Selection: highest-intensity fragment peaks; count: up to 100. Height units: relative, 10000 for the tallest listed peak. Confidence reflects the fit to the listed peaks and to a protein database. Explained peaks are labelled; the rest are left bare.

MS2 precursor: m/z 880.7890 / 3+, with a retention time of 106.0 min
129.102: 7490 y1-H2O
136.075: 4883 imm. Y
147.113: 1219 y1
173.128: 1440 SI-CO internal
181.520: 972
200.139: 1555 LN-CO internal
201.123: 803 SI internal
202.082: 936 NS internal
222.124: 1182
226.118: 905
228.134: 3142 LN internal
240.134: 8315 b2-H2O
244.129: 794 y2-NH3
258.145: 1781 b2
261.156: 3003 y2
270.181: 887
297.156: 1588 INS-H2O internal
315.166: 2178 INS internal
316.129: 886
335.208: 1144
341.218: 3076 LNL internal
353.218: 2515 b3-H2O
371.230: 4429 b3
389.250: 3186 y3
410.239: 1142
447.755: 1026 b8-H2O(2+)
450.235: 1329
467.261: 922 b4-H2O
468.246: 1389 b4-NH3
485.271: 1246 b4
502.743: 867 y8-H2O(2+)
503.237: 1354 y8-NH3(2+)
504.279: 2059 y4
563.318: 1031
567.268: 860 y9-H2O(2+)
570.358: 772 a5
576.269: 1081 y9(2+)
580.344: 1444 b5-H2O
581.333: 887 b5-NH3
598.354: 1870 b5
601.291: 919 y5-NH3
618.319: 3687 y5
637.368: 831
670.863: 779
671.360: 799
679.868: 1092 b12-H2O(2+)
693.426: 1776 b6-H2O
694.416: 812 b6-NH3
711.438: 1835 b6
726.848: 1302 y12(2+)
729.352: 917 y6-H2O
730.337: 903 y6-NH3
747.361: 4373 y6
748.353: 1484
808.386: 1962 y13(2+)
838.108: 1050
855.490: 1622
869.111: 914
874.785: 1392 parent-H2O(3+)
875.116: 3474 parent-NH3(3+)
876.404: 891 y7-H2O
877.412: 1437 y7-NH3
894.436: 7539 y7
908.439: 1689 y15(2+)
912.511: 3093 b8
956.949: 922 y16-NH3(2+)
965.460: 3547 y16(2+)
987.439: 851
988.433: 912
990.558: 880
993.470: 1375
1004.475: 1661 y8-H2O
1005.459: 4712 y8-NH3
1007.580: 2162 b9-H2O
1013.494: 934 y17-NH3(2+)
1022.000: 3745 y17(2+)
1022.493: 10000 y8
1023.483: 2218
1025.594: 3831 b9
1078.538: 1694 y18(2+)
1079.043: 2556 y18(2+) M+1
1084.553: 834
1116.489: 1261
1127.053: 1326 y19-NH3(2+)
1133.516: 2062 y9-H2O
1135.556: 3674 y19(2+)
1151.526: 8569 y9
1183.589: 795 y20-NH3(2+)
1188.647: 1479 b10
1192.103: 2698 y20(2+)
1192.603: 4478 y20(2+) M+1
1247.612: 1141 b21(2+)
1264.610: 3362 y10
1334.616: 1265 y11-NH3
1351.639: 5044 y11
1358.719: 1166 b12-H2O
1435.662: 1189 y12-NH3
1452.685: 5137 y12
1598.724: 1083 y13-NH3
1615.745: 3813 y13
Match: EKLNLINSIYTSLEQFENDKNK
Est. probability: 99%
Competing matches: nothing close
Mods: none | Formula: C116H186N30O40 | Monoisotopic mass: 2639.3443 Da | Precursor error: +0.3 ppm | Explained intensity: 88% | Observed mass: 2639.345 Da | Residues the ladder does not order: E1-K2

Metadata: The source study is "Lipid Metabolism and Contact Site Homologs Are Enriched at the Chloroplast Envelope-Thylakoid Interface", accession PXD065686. The sample was taken from Lathyrus oleraceus. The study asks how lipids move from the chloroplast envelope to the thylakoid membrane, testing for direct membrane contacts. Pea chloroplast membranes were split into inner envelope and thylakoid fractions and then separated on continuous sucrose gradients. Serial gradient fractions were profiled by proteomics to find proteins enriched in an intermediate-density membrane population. Experimental condition: material: chloroplast membrane fraction; extract: sucrose gradient membrane fraction, in-gel tryptic digest. Digestion was done with trypsin. The peptides were measured on Orbitrap Eclipse.